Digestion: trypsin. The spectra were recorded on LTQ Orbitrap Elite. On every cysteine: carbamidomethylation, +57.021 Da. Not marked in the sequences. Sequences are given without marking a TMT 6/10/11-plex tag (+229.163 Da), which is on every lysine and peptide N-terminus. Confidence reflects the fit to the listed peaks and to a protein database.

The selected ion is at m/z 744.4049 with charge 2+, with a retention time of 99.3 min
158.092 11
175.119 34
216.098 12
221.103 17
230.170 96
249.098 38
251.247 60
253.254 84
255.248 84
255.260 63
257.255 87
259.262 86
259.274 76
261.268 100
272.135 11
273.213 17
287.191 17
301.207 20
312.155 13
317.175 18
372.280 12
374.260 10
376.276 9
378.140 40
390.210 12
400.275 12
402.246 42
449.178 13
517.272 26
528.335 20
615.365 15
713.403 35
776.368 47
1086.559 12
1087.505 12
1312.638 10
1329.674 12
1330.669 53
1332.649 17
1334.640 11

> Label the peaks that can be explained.
230.17	whole tag
402.25	y3
175.12	y1
517.27	y4
528.34	b3
287.19	b1
615.37	b4
400.28	b2
1086.56	b8
372.28	a2
158.09	y1-NH3
272.14	y2-NH3

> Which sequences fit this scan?
GLQSQLDDLNR
Match confidence: very strong

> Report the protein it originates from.
Mitochondria-eating protein (MGAL_10B058981, A0A8B6HT72), residues 125 to 135.

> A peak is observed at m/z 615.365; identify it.
What appears at m/z 615.365 is b4, namely the first 4 residues (GLQS), charge 1+.

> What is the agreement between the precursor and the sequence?
The computed m/z is 744.4044; the error is therefore +0.7 ppm.

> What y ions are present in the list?
y1, y3 and y4.